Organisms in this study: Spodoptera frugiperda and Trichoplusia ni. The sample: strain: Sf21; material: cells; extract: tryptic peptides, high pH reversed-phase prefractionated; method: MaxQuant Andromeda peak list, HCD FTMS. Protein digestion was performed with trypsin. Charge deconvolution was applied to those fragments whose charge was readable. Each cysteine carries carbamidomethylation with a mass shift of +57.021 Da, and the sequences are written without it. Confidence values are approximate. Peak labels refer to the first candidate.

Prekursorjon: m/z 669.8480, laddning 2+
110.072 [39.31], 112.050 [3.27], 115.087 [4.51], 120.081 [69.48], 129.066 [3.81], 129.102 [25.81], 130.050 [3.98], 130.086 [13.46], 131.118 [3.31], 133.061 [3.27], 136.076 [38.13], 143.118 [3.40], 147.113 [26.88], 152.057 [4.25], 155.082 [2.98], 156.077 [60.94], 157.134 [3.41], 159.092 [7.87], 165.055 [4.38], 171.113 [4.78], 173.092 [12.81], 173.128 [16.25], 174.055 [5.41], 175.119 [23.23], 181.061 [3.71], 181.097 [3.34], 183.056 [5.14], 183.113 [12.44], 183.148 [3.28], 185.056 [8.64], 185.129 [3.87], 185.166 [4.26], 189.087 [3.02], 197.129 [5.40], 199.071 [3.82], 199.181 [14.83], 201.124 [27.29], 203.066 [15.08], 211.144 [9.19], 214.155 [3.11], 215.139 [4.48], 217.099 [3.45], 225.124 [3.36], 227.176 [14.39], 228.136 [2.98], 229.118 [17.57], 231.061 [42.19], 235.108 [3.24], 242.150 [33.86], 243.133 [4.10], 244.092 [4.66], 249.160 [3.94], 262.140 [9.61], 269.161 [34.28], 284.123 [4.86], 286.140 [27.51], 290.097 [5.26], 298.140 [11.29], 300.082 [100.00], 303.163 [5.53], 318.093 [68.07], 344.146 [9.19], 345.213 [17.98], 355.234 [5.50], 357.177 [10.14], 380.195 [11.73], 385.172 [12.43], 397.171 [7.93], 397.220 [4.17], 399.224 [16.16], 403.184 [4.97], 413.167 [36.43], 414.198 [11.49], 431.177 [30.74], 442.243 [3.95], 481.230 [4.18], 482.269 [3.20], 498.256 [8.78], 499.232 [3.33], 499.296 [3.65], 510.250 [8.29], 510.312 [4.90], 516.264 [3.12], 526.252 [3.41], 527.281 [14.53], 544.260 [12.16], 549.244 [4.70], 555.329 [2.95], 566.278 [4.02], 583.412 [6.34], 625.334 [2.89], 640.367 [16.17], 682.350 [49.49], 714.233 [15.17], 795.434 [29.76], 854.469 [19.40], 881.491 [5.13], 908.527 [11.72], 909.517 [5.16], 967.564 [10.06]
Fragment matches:
110.072 → immonium H
143.118 → internal LG-CO
156.077 → y(1)+
171.113 → internal LG
173.128 → internal SL-CO
183.113 → internal SL-H2O
199.181 → internal LL-CO
201.124 → internal SL
203.066 → a(2)+
214.155 → internal LQ-CO
227.176 → internal LL
229.118 → internal DL
231.061 → b(2)+
242.150 → internal LQ
269.161 → y(2)+
286.140 → internal LGD
290.097 → a(3)+
300.082 → b(3)-H2O+
318.093 → b(3)+
355.234 → internal LQL
357.177 → internal DLQ
380.195 → y(3)-NH3+
397.220 → y(3)+
399.224 → internal LLGD
403.184 → a(4)+
413.167 → b(4)-H2O+
414.198 → internal GDLQ
431.177 → b(4)+
516.264 → a(5)+
526.252 → b(5)-H2O+
544.260 → b(5)+
625.334 → y(5)+
682.350 → y(6)+
795.434 → y(7)+
908.527 → y(8)+
Call: DDSLLLGDLQLH
Assignment confidence: 99%
Mods: none
Mass error: -0.9 ppm
Share of listed intensity explained: 58%
Bonds covered: 9 of 11
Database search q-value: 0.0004
Cleavage: one end was not made by the enzyme